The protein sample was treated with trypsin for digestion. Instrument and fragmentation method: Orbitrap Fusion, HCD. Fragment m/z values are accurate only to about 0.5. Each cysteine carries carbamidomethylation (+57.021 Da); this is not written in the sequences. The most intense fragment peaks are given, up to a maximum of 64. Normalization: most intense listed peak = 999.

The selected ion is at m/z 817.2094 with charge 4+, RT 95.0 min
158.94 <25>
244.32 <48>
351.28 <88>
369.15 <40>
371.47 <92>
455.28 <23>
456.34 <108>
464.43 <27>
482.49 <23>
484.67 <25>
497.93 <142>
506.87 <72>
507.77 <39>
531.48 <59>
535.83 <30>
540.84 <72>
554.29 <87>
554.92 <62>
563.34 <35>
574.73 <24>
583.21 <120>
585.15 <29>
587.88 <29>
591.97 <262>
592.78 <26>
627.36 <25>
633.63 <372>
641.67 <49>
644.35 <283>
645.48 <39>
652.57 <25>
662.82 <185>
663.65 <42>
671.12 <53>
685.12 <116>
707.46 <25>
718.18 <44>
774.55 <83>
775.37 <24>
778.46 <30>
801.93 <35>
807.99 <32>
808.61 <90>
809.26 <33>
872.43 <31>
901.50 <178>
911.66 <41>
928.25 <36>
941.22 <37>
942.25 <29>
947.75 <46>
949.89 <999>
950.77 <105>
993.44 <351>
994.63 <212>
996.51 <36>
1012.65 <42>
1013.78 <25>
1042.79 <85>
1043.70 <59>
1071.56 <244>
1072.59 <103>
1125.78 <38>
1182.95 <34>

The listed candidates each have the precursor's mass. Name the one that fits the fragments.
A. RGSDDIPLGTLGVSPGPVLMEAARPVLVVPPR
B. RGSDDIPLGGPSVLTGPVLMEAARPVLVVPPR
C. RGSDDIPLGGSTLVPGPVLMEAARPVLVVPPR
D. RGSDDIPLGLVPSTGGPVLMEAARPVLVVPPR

Answer: A

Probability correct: 99%
Assigned peaks: y3-H2O (351.28) | y3 (369.15) | b7²⁺ (371.47) | b9²⁺ (456.34) | b10-H2O²⁺ (497.93) | b10²⁺ (506.87) | b11²⁺ (563.34) | y11²⁺ (587.88) | b12²⁺ (591.97) | y18³⁺ (633.63) | b6 (644.35) | b6+i (645.48) | y12²⁺ (652.57) | y19³⁺ (662.82) | b14²⁺ (685.12) | y14²⁺ (774.55) | y16²⁺ (872.43) | y17²⁺ (901.50) | b9 (911.66) | y18²⁺ (949.89) | y19²⁺ (993.44) | b10 (1012.65) | b10+i (1013.78) | y20²⁺ (1042.79) | y21²⁺ (1071.56) | b11 (1125.78)